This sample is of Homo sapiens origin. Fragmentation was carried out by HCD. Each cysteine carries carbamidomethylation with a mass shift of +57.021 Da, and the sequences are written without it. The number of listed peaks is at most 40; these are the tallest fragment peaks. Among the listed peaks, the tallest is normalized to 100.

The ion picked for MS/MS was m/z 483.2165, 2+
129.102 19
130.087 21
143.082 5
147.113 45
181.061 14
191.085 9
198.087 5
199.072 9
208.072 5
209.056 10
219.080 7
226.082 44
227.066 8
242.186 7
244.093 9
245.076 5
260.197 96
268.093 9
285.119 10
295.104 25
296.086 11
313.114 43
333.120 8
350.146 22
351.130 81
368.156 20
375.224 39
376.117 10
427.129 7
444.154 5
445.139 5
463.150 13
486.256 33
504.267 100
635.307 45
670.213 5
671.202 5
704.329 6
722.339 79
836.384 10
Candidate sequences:
#1 ENSMEDIK, probability 0.99
Molecular formula: C38H64N10O17S
Calculated monoisotopic mass: 964.4172 Da
Precursor mass error: +1.3 ppm
Organism: Homo sapiens
Neutral mass: 964.418 Da
Residues whose order the peaks leave open: none
Ion assignments: 129.10 -> y1-H2O | 130.09 -> y1-NH3 | 147.11 -> y1 | 191.09 -> int SM-CO | 219.08 -> int SM | 226.08 -> b2-H2O | 227.07 -> b2-NH3 | 242.19 -> y2-H2O | 244.09 -> b2 | 245.08 -> int ED | 260.20 -> y2 | 313.11 -> b3-H2O | 333.12 -> int NSM | 375.22 -> y3 | 376.12 -> int MED | 444.15 -> b4-H2O | 445.14 -> b4-NH3 | 463.15 -> int SMED | 486.26 -> y4-H2O | 504.27 -> y4 | 635.31 -> y5 | 704.33 -> y6-H2O | 722.34 -> y6 | 836.38 -> y7